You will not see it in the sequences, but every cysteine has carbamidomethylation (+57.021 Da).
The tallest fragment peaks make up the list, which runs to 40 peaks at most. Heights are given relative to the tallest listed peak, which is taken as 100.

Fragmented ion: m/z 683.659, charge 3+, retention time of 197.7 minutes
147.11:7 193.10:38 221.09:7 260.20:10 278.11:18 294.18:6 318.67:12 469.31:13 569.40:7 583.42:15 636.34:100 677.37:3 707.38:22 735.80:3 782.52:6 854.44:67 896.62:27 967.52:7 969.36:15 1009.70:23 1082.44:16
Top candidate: LSESDCYNLIFAPGFSTK 90%
Modified residues: only the fixed ones; Formula: C92H137N21O30S; Intensity explained: 57%; Bonds covered: 5 of 17; Taxon: Pseudomonas putida
Identified fragments: {"y(1)": 147.11, "y(6)": 636.34, "y(6)++": 318.67, "y(8)": 854.44, "y(9)": 967.52, "b(8)": 969.36, "b(9)": 1082.44, "YN internal": 278.11}
Likely also present: AGVKLTVLPLLLK, charge 2, m/z 682.97; its peaks: y(2) 260.20, b(5) 469.31, y(5) 583.42, b(8) 782.52, y(8) 896.62, y(9) 1009.70

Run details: Material from Pseudomonas putida KT2440 was analysed. Digestion protease: trypsin. Measurements were performed with LTQ Orbitrap XL as the instrument.